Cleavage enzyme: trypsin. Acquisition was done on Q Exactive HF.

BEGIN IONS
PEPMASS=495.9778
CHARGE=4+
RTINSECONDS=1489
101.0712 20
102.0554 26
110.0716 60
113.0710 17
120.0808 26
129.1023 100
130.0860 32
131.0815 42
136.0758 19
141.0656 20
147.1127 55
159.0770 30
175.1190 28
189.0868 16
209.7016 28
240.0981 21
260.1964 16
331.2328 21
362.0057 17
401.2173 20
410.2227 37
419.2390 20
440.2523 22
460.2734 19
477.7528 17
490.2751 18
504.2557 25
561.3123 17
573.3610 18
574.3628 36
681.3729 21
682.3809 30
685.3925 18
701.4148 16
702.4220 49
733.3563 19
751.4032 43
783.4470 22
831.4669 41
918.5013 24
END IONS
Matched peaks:
mz,ion
110.0716,imm H
175.1190,y(1)
120.0808,imm F
102.0554,imm E
504.2557,y(5)
101.0712,imm Q
136.0758,imm Y
Possible identities: {"TEHYDRYPHMFSGGQR": 0.60, "another sequence or form": 0.40}
Further peaks fit a co-eluting peptide: ASEQLEAIK, 2+, precursor 494.77. Ions: y(1) 147.1127, b(2) 159.0770, y(2) 260.1964, y(3) 331.2328, y(4) 460.2734, y(5) 573.3610, y(6) 701.4148